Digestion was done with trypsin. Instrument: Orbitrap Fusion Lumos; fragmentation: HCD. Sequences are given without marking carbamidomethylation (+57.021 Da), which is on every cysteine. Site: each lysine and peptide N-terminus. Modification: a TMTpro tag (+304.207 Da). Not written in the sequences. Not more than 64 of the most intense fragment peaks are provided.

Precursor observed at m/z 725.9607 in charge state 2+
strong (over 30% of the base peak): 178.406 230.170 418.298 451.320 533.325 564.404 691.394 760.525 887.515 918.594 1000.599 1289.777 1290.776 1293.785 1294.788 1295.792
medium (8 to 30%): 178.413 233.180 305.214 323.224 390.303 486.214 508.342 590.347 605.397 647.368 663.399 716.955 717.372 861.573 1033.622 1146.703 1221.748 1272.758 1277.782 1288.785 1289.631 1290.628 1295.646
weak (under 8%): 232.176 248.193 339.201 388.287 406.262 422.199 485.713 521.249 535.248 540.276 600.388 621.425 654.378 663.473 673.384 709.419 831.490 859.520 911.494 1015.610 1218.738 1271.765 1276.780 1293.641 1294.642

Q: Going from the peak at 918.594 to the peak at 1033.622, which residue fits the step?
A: The gap comes to 115.028. The residue that fits is aspartate (D), residue mass 115.027.

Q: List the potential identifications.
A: LDGTPVIK
Estimated confidence: very strong

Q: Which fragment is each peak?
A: 451.320 is y1, 564.404 is y2, 663.473 is y3, 760.525 is y4, 861.573 is y5, 918.594 is y6, 1033.622 is y7, 418.298 is b1, 533.325 is b2, 590.347 is b3, 691.394 is b4, 887.515 is b6, 1000.599 is b7, 1015.610 is y7-H2O, 673.384 is b4-H2O, 390.303 is a1, 663.399 is a4, 859.520 is a6, 716.955 is prec-H2O^2, 305.214 is tag ion